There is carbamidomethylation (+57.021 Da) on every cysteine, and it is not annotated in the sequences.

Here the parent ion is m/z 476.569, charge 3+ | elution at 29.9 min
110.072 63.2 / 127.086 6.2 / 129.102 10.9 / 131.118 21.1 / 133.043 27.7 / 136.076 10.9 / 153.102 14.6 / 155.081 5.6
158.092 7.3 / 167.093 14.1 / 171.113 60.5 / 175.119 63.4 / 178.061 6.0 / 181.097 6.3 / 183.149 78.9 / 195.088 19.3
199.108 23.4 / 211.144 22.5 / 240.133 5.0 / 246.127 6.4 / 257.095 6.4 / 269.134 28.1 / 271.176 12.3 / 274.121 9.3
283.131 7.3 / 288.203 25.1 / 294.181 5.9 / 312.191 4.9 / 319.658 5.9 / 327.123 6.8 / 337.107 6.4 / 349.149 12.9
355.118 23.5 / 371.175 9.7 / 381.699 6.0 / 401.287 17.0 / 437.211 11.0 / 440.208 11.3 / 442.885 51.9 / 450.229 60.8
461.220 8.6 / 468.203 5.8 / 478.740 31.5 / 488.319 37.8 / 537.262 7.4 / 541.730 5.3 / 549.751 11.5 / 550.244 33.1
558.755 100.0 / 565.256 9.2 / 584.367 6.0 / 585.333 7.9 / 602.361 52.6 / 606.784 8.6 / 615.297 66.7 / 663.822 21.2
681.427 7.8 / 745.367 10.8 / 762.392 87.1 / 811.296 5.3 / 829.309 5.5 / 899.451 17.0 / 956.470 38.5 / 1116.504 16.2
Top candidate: TPLCGHCNSIIR (confidence 99%)
Mods: only the fixed ones
Chemical formula: C58H98N20O18S2
Calculated mass: 1426.6809 Da
Matched intensity: 84%
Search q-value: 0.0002
Peak identities:
y1	175.119
y2	288.203
y3	401.287
y4	488.319
y5	602.361
y6	762.392
y6²⁺	381.699
y7	899.451
y7²⁺	450.229
y8	956.470
y8²⁺	478.740
y9	1116.504
y9²⁺	558.755
y10²⁺	615.297
y11²⁺	663.822
y11³⁺	442.885
b2	199.108
b3	312.191
y1-NH3	158.092
y2-NH3	271.176
y5-NH3	585.333
y6-NH3	745.367
y9-H2O²⁺	549.751
y9-NH3²⁺	550.244
y10-NH3²⁺	606.784
b2-H2O	181.097
b3-H2O	294.181
a2	171.113
internal GH-CO	167.093
internal PL-CO	183.149
internal GH	195.088
internal PL	211.144
internal LC-CO	246.127
internal LC	274.121
internal CGH	355.118
internal PLC	371.175
internal LCGH	468.203
internal PLCGH	565.256
imm. H	110.072
imm. C(cam)	133.043

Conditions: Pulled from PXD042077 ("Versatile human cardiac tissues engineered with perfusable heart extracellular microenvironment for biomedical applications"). Derived from Sus scrofa domesticus. Conditions of this sample: material: decellularized heart extracellular matrix hydrogel. For digestion, trypsin was used. The instrument was Q Exactive HF, and the fragmentation method was HCD.